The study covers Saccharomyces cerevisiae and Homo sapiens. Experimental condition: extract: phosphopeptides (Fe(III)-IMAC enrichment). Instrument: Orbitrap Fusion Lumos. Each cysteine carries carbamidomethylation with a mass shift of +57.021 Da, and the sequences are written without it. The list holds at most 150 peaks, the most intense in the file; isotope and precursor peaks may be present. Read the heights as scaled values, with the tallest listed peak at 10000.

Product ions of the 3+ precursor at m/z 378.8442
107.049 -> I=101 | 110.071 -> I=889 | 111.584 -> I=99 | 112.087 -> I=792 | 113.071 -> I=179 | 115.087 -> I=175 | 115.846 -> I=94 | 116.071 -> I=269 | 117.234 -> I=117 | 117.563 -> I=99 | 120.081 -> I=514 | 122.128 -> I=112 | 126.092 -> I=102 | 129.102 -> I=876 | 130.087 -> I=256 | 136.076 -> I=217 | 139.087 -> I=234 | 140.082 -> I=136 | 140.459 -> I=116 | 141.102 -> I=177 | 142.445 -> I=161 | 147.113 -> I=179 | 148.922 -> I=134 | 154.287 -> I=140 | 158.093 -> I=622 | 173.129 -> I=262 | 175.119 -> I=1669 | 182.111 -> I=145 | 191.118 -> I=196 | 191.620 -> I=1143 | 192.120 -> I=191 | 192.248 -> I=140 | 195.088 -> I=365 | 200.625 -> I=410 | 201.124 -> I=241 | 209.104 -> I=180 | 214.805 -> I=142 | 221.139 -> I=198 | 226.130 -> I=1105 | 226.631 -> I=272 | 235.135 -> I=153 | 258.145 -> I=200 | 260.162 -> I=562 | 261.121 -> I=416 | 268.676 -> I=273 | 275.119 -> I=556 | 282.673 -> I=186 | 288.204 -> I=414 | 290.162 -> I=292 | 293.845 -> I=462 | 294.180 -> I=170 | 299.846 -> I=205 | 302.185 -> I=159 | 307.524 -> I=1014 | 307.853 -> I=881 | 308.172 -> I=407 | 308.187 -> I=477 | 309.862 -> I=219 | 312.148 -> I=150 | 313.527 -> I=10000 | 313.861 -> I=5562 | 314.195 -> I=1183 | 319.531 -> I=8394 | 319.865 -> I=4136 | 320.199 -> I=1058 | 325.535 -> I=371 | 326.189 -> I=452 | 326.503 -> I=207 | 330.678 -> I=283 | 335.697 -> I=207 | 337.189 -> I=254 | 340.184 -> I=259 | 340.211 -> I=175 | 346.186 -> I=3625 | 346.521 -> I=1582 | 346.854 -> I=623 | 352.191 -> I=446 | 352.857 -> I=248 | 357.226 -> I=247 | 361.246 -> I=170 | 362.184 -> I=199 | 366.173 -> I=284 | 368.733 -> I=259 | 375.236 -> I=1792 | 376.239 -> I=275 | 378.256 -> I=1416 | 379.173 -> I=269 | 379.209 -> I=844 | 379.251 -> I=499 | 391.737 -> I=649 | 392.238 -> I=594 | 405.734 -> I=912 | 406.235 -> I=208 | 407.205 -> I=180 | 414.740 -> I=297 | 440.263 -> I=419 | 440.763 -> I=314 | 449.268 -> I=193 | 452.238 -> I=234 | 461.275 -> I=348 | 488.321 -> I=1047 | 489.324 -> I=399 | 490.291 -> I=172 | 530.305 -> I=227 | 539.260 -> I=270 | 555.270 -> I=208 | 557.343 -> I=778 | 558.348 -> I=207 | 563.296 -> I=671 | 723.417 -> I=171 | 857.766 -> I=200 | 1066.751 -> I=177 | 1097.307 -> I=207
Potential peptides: {"RS[Phospho]RS[Phospho]ISLR": "confident"}
Mods: phosphorylation on S2 and phosphorylation on S4 | Formula: C39H77N17O18P2 | Monoisotopic mass: 1133.5108 Da | Matched intensity: 23% | Cleavages seen: 4 of 7 | Neutral mass: 1133.511 Da | Residues whose order the peaks leave open: R1-S4
Matched peaks: 112.087 R-NH3 immonium; 158.093 y1-NH3; 175.119 y1; 191.620 b3-H3PO4++; 192.120 b3-H3PO4++ iso1; 226.130 b2-H3PO4; 275.119 b4-H3PO4++; 288.204 y2; 346.186 parent-H3PO4+++; 346.521 parent-H3PO4+++ iso1; 346.854 parent-H3PO4+++ iso2; 357.226 y3-H2O; 375.236 y3; 376.239 y3 iso1; 488.321 y4; 489.324 y4 iso1; 557.343 y5-H3PO4; 558.348 y5-H3PO4 iso1